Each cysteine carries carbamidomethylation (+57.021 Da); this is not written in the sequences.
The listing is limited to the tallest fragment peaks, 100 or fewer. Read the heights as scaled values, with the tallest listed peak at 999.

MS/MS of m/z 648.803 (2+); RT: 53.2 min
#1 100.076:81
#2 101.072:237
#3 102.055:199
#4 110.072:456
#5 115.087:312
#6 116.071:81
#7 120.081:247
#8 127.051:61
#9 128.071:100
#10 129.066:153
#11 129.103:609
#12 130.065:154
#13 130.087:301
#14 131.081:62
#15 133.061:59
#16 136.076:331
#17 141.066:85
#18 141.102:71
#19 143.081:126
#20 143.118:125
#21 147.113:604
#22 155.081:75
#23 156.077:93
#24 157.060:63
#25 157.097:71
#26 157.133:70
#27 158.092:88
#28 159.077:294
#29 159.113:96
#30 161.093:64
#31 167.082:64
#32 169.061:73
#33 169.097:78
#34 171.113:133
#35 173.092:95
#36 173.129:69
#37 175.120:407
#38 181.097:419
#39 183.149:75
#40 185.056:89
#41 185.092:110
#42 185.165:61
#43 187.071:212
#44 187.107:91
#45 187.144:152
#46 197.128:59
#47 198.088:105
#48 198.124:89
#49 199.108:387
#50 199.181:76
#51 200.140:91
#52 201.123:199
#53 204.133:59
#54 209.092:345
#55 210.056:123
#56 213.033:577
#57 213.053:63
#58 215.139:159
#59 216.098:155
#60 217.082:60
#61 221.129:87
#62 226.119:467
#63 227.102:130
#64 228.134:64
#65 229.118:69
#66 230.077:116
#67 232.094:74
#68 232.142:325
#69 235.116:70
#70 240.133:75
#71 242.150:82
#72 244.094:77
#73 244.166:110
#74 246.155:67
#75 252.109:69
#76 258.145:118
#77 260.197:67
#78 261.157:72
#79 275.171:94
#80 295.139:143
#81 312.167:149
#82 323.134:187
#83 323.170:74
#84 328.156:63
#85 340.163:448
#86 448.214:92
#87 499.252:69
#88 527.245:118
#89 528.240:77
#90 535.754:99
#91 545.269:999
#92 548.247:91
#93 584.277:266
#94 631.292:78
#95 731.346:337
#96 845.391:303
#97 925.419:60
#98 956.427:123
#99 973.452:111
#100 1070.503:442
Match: EPPQNWPSEGR
Chance of being right: 99%
Close rivals: none found
Mods: none | Chemical formula: C56H81N17O19 | Monoisotopic mass: 1295.5895 Da | Protein: Multidrug resistance-associated protein 1 (mrp-4, G5EFP3) | Protein positions: 1323-1333 | Taxon: Caenorhabditis elegans | Measured neutral mass: 1295.591 Da | Order not shown by the fragments: S8-E9
Assigned peaks: 175.12 is y1+; 232.14 is y2+; 448.21 is y4+; 545.27 is y5+; 731.35 is y6+; 845.39 is y7+; 973.45 is y8+; 1070.50 is y9+; 535.75 is y9++; 584.28 is y10++; 227.10 is b2+; 158.09 is y1-NH3+; 528.24 is y5-NH3+; 956.43 is y8-NH3+; 527.25 is y9-NH3++; 209.09 is b2-H2O+; 548.25 is b5-H2O+; 102.06 is a1+; 199.11 is a2+; 323.17 is int PPQ; 340.16 is int PQN; 101.07 is imm(Q)

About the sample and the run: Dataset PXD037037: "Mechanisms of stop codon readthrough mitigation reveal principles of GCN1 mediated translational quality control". The study's record names Caenorhabditis elegans and Homo sapiens. Enzyme used for proteolysis: trypsin. Spectra were recorded on Q Exactive HF using HCD fragmentation.